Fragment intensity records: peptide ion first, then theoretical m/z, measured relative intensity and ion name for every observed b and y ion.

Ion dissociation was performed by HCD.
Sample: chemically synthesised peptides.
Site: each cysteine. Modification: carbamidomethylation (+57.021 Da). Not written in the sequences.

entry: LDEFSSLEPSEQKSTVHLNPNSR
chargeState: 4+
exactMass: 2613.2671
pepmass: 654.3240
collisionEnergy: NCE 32
mass: [175.119, 229.118, 358.161, 419.220, 473.247, 505.229, 532.941, 562.794, 565.292, 587.290, 608.306, 626.841, 646.001, 675.012, 690.871, 700.374, 704.022, 755.392, 792.377, 796.059, 798.908, 834.402, 837.433, 847.434, 911.956, 968.498, 1012.014, 1055.530, 1124.581]
intensity: [141, 513, 270, 100, 201, 57, 28, 40, 712, 214, 72, 70, 48, 130, 91, 166, 214, 49, 38, 47, 88, 110, 129, 1000, 122, 73, 95, 66, 69]
ann: ["y1", "b2", "b3", "y7++", "y4", "b4", "y14+++", "y10++", "y15+++", "y5", "y16+++", "y11++", "y17+++", "y18+++", "y12++", "y6", "y19+++", "y13++", "b7", "y21+++", "y14++", "y22+++", "y7", "y15++", "y16++", "y17++", "y18++", "y19++", "y10"]

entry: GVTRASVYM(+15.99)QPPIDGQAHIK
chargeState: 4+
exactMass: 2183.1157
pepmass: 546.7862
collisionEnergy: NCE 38
mass: [147.113, 157.097, 234.650, 258.145, 260.197, 327.190, 359.201, 397.256, 414.246, 417.727, 468.293, 485.283, 489.772, 491.245, 538.298, 572.315, 596.352, 653.373, 671.383, 768.400, 834.447, 881.484, 978.537, 981.482, 1075.589, 1109.541]
intensity: [270, 86, 18, 37, 239, 67, 27, 242, 90, 38, 176, 59, 282, 36, 687, 413, 33, 473, 1000, 699, 742, 210, 414, 142, 211, 69]
ann: ["y1", "b2", "y4++", "b3", "y2", "y6++", "y10+++", "y3", "b4", "b8++", "y4", "b5", "y9++", "b9++", "y10++", "b6", "y5", "y6", "b7", "y7", "b8", "y8", "y9", "b9", "y10", "b10"]

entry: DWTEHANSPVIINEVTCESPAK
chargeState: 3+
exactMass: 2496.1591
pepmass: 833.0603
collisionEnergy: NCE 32
mass: [147.113, 218.150, 302.114, 315.203, 402.235, 471.191, 519.717, 531.277, 569.252, 625.794, 669.263, 691.308, 740.300, 792.356, 803.878, 854.343, 891.424, 941.375, 1020.467, 1038.427, 1134.510, 1137.496, 1247.594, 1250.580, 1360.678, 1363.664]
intensity: [161, 64, 44, 443, 322, 39, 138, 59, 95, 172, 53, 302, 111, 677, 138, 142, 580, 398, 353, 44, 544, 1000, 286, 478, 52, 45]
ann: ["y1", "y2", "b2", "y3", "y4", "b8++", "b9++", "y5", "b10++", "b11++", "b5", "y6", "b6", "y7", "b14++", "b7", "y8", "b8", "y9", "b9", "y10", "b10", "y11", "b11", "y12", "b12"]